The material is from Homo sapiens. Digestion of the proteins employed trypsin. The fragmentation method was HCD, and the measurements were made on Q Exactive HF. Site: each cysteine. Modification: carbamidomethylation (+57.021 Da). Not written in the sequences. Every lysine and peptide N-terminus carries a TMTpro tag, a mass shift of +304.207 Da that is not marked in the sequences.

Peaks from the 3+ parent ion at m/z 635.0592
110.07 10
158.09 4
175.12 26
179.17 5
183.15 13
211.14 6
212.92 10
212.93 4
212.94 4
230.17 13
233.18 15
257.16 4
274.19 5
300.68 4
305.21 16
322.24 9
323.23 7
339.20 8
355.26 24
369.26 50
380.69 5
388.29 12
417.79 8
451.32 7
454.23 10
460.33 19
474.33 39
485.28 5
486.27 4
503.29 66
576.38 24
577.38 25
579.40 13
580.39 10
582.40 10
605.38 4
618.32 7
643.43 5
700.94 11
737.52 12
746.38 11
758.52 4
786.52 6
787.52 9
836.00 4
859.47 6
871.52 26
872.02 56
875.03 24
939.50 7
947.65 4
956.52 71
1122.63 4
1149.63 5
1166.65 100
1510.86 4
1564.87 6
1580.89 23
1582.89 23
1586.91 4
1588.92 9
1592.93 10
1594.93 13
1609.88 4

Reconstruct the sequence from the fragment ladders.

Converting the precursor at m/z 635.0592 (3+) to neutral mass gives 1902.156 Da.

y series from the C-terminal end, starting value H2O + H+ (19.018):
y1 175.12: +156.10 = R
y2 274.19: +99.07 = V
y4 503.29: +229.10 = a gap (could be Q + T, in either order)
y5 618.32: +115.03 = D
y6 746.38: +128.06 = Q
y7 859.47: +113.09 = L/I
y8 956.52: +97.05 = P
y10 1166.65: +210.13 = a gap (could be L/I + P, in either order)
MH+ minus the last y ion: 736.51 = K(+304.21) with the terminal +304.21

Reading from the N-terminal end, the b series starts at a proton (1.007):
b1 737.52: +736.51 = K(+304.21) with the terminal +304.21
b3 947.65: +210.13 = a gap (could be L/I + P, in either order)

Sequence with mass gaps: K<210.13>PLQD<229.10>VR. Mass does not tell L from I, so L stands for either.

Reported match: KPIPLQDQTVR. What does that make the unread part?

The gap of 210.13 is PI, calculated 210.137.
The gap of 229.10 is QT, calculated 229.106.
Total: 1902.155 Da calculated, 1902.156 Da from the precursor.

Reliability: 99%
Assigned peaks: y1 at 175.12, y2 at 274.19, y4 at 503.29, y5 at 618.32, y6 at 746.38, y7 at 859.47, y8 at 956.52, y10 at 1166.65, b1 at 737.52, b1++ at 369.26, b2++ at 417.79, b3 at 947.65, b3++ at 474.33, b5++ at 579.40, b6++ at 643.43, b7++ at 700.94, y1-NH3 at 158.09, y2-NH3 at 257.16, y4-H2O at 485.28, y4-NH3 at 486.27, y8-NH3 at 939.50, y10-NH3 at 1149.63, internal PI-CO at 183.15, internal PI at 211.14, internal PLQ at 339.20, internal PLQD at 454.23, tag ion at 305.21